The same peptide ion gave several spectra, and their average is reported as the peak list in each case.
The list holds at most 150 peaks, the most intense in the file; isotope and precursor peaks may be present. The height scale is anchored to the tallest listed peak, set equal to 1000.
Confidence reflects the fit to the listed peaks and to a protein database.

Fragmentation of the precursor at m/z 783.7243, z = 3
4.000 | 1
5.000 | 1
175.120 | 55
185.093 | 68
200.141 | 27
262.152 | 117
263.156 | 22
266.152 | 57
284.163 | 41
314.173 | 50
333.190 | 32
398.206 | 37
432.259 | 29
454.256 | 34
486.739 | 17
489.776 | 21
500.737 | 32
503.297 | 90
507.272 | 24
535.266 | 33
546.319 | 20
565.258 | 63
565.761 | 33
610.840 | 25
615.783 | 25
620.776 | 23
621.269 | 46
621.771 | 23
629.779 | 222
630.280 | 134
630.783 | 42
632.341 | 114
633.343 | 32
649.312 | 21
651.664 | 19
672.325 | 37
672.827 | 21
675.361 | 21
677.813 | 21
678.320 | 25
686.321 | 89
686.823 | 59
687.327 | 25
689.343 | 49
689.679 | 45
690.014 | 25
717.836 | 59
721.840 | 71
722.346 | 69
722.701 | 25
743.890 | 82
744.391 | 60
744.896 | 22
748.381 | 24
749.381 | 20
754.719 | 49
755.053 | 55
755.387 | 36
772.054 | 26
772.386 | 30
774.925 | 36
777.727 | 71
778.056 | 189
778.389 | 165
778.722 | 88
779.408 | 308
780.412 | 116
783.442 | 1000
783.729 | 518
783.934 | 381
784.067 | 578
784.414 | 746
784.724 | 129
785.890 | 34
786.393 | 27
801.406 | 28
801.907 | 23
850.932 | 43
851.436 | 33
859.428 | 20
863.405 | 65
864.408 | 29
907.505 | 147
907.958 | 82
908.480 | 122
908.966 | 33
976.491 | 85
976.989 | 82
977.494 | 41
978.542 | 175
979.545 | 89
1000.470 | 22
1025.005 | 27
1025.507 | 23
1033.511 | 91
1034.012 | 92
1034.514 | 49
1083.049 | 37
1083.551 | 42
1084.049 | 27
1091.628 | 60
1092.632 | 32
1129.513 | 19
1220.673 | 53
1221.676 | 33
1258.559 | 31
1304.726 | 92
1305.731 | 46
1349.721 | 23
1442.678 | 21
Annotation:
* 175.120 = y1 +R
* 262.152 = y2 +S
* 333.190 = y3 +A
* 432.259 = y4 +V
* 503.297 = y5 +A
* 632.341 = y6 +E
* 779.408 = y7 +F
* 907.505 = y8 +K
* 454.256 = y8²⁺
* 978.542 = y9 +A
* 489.776 = y9²⁺
* 1091.628 = y10 +I
* 546.319 = y10²⁺
* 1220.673 = y11 +E
* 610.840 = y11²⁺
* 1349.721 = y12 +E
* 675.361 = y12²⁺
* 743.890 = y13²⁺ +H
* 801.406 = y14²⁺ +D
* 850.932 = y15²⁺ +V
* 907.958 = y16²⁺ +N
* 976.491 = y17²⁺ +H
* 1033.511 = y18²⁺ +N
* 689.343 = y18³⁺
* 1083.049 = y19²⁺ +V
* 754.719 = y20³⁺ +P
* 185.093 = b2 +SP
* 284.163 = b3 +V
* 398.206 = b4 +N
* 535.266 = b5 +H
* 649.312 = b6 +N
* 748.381 = b7 +V
* 863.405 = b8 +D
* 1000.470 = b9 +H
* 500.737 = b9²⁺
* 1129.513 = b10 +E
* 565.258 = b10²⁺
* 1258.559 = b11 +E
* 629.779 = b11²⁺
* 686.321 = b12²⁺ +I
* 1442.678 = b13 +A
* 721.840 = b13²⁺
* 785.890 = b14²⁺ +K
* 859.428 = b15²⁺ +F
* 1025.005 = y18-NH3²⁺
* 266.152 = b3-H2O
* 620.776 = b11-H2O²⁺
* 621.269 = b11-NH3²⁺
* 677.813 = b12-NH3²⁺
* 507.272 = a5
* 777.727 = p-H2O³⁺
* 778.056 = p-NH3³⁺
* 783.729 = p³⁺
* 200.141 = int. AK
* 314.173 = int. EIA
* 263.156 = y2 iso1
* 565.761 = b10²⁺ iso1
* 621.771 = b11-NH3²⁺ iso1
* 630.280 = b11²⁺ iso1
* 630.783 = b11²⁺ iso2
* 633.343 = y6 iso1
* 678.320 = b12-NH3²⁺ iso1
* 686.823 = b12²⁺ iso1
* 687.327 = b12²⁺ iso2
* 689.679 = y18³⁺ iso1
* 690.014 = y18³⁺ iso2
* 722.346 = b13²⁺ iso1
* 744.391 = y13²⁺ iso1
* 744.896 = y13²⁺ iso2
* 749.381 = b7 iso1
* 755.053 = y20³⁺ iso1
* 755.387 = y20³⁺ iso2
* 778.389 = p-NH3³⁺ iso1
* 778.722 = p-NH3³⁺ iso2
* 780.412 = y7 iso1
* 784.067 = p³⁺ iso1
* 784.414 = p³⁺ iso2
* 786.393 = b14²⁺ iso1
* 801.907 = y14²⁺ iso1
* 851.436 = y15²⁺ iso1
* 864.408 = b8 iso1
* 976.989 = y17²⁺ iso1
* 977.494 = y17²⁺ iso2
* 979.545 = y9 iso1
* 1025.507 = y18-NH3²⁺ iso1
* 1034.012 = y18²⁺ iso1
* 1034.514 = y18²⁺ iso2
* 1083.551 = y19²⁺ iso1
* 1084.049 = y19²⁺ iso2
* 1092.632 = y10 iso1
* 1221.676 = y11 iso1
Potential peptides:
1. SPVNHNVDHEEIAKFEAVASR | 99%
Modifications: none | Formula: C101H157N31O34 | Monoisotopic mass: 2348.1509 Da | From protein: Ubiquinone biosynthesis O-methyltransferase (ubiG, P17993)

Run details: The sample was obtained from Escherichia coli. The spectra were recorded with HCD fragmentation.